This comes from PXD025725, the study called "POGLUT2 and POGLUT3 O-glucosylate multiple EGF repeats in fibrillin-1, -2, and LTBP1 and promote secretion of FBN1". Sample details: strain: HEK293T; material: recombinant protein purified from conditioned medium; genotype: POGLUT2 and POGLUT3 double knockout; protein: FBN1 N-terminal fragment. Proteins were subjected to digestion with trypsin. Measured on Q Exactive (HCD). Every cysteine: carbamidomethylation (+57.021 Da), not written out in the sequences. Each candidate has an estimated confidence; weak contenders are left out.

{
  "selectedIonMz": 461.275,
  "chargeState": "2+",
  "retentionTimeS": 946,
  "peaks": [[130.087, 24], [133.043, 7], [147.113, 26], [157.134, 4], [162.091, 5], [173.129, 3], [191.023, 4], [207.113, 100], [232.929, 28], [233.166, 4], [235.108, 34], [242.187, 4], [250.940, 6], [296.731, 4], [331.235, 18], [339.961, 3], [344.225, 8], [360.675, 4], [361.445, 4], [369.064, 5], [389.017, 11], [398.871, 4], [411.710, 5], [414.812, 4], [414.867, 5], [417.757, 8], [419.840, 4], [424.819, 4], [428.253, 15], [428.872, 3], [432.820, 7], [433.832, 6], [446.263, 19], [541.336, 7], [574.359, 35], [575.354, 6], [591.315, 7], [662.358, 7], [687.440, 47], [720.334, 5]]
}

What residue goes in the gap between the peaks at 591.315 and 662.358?
The two peaks differ by 71.043; this matches alanine (A), residue mass 71.037.

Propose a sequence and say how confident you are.
1. SFIKDALK | firm, 99%

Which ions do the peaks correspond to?
y_1-NH3	130.087
y_1	147.113
a_2	207.113
b_2	235.108
y_2-H2O	242.187
y_3	331.235
y_6²⁺	344.225
y_7²⁺	417.757
y_4-H2O	428.253
y_4	446.263
y_5	574.359
b_5	591.315
b_6	662.358
y_6	687.440